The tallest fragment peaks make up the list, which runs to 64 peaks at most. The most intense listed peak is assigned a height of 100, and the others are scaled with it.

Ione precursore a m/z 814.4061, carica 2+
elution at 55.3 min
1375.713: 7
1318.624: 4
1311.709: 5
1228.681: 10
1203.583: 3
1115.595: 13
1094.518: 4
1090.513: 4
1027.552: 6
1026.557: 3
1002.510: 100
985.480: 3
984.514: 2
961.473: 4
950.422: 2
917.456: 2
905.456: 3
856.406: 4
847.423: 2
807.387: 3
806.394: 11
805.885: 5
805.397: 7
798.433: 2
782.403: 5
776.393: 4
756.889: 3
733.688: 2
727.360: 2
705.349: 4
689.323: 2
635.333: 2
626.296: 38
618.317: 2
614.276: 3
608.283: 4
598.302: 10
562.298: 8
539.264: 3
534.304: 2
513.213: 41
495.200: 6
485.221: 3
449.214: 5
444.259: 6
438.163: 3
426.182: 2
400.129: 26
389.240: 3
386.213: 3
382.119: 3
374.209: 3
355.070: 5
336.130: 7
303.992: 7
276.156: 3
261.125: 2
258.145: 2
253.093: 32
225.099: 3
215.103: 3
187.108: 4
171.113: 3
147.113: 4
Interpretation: DHM(+15.99)LIPVSNSELEK - 99%
Intensity explained: 78% | Backbone bonds with an ion: 10 of 13 | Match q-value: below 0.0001 | Protein: N(G),N(G)-dimethylarginine dimethylaminohydrolase 1 (DDAH1, P56965) | Precursor neutral mass: 1626.798 Da
Assigned peaks:
1375.713: 7 = y12
1318.624: 4 = n/a
1311.709: 5 = y12-CH4SO
1228.681: 10 = y11
1203.583: 3 = n/a
1115.595: 13 = y10
1094.518: 4 = n/a
1090.513: 4 = n/a
1027.552: 6 = n/a
1026.557: 3 = n/a
1002.510: 100 = y9
985.480: 3 = y9-NH3
984.514: 2 = n/a
961.473: 4 = n/a
950.422: 2 = n/a
917.456: 2 = n/a
905.456: 3 = y8
856.406: 4 = n/a
847.423: 2 = n/a
807.387: 3 = n/a
806.394: 11 = y7
805.885: 5 = prec-NH3(2+)
805.397: 7 = prec-H2O(2+)
798.433: 2 = n/a
782.403: 5 = prec-CH4SO(2+)
776.393: 4 = n/a
756.889: 3 = y13(2+)
733.688: 2 = n/a
727.360: 2 = n/a
705.349: 4 = n/a
689.323: 2 = n/a
635.333: 2 = n/a
626.296: 38 = b5
618.317: 2 = n/a
614.276: 3 = int PVSNSE
608.283: 4 = b5-H2O
598.302: 10 = a5
562.298: 8 = b5-CH4SO
539.264: 3 = n/a
534.304: 2 = n/a
513.213: 41 = b4
495.200: 6 = b4-H2O
485.221: 3 = a4
449.214: 5 = b4-CH4SO
444.259: 6 = n/a
438.163: 3 = n/a
426.182: 2 = n/a
400.129: 26 = b3
389.240: 3 = y3
386.213: 3 = n/a
382.119: 3 = b3-H2O
374.209: 3 = int M(+15.99)LI
355.070: 5 = n/a
336.130: 7 = b3-CH4SO
303.992: 7 = n/a
276.156: 3 = y2
261.125: 2 = int M(+15.99)L
258.145: 2 = y2-H2O
253.093: 32 = b2
225.099: 3 = a2
215.103: 3 = n/a
187.108: 4 = int VS
171.113: 3 = n/a
147.113: 4 = y1

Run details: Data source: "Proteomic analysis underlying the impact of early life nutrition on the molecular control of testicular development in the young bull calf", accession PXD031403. The biological source of the sample is Bos taurus. Conditions of this sample: material: testes parenchyma. Digest: trypsin. Instrument and fragmentation method: Q Exactive, HCD.